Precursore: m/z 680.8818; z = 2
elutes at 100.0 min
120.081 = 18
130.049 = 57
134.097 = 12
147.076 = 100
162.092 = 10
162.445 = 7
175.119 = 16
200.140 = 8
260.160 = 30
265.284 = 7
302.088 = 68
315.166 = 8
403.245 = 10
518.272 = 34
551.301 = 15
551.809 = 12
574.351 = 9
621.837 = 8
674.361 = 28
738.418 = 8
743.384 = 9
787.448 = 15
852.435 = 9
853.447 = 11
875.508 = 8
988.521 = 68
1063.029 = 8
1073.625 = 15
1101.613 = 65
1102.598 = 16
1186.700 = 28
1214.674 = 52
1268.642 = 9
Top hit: RFVN[Deamidated]GVLSNLIQ (0.99)
Modifications: deamidation on N4
Elemental formula: C61H101N17O18
Theoretical neutral mass: 1359.7510 Da
Bonds covered: 7 of 11
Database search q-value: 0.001
Protein: Transcription antitermination protein NusB (nusB, A0A3S6QPG4)
Organism: Liquorilactobacillus hordei
Precursor neutral mass: 1359.749 Da
Residues the ladder does not order: R1-V3, G5-V6, S8-N9
Ions assigned: 120.081: imm(F) | 130.049: y1-NH3+ | 147.076: y1+ | 260.160: y2+ | 315.166: int(LSN) | 403.245: b3+ | 518.272: b4+ | 551.301: b10++ | 674.361: b6+ | 787.448: b7+ | 988.521: b9+ | 1101.613: b10+

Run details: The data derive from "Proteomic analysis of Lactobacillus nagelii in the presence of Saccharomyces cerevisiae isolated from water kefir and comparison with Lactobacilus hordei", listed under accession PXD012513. Sample details: organism: Liquorilactobacillus hordei; strain: TMW 1.1822; material: whole culture cells; treatment: none (single culture); time: 10 hour; medium: water kefir medium. Protein digestion was performed with trypsin. The fragmentation method was HCD, and the measurements were made on Q Exactive HF.